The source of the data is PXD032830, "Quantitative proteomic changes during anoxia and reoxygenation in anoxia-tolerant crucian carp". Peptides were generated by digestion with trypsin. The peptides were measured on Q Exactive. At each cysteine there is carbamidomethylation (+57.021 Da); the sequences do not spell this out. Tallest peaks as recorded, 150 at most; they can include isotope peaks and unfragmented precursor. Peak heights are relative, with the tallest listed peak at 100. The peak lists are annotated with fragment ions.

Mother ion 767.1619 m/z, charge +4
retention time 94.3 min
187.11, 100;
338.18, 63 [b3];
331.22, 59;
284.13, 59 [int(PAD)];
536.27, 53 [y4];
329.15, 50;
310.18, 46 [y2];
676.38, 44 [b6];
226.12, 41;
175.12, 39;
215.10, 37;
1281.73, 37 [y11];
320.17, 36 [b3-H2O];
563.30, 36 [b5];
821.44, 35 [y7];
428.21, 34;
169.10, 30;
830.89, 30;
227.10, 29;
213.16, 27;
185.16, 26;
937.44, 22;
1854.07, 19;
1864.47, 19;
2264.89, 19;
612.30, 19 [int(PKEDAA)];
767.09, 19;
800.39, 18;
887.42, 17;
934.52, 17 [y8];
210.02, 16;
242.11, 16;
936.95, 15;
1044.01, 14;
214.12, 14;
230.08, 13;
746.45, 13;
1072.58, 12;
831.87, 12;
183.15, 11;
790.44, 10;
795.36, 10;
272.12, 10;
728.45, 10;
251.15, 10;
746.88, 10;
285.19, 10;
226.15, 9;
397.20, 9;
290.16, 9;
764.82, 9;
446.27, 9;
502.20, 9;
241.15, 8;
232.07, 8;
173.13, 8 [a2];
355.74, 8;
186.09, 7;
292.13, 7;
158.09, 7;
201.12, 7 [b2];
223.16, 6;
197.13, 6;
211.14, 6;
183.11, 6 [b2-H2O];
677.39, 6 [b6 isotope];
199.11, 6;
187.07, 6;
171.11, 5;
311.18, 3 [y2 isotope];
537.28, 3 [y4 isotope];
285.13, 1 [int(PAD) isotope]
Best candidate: SLHPQLPKEDAAPADLTPIHLLTAPEYK [good]
Mass error: -1.6 ppm
Share of listed intensity explained: 33%
Bond coverage: 9 of 27
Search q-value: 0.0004
Measured neutral mass: 3064.618 Da
Residues whose order the peaks leave open: S1-L2, P4-Q5, P7-T17, P18-H20, L22-A24, P25-E26, Y27-K28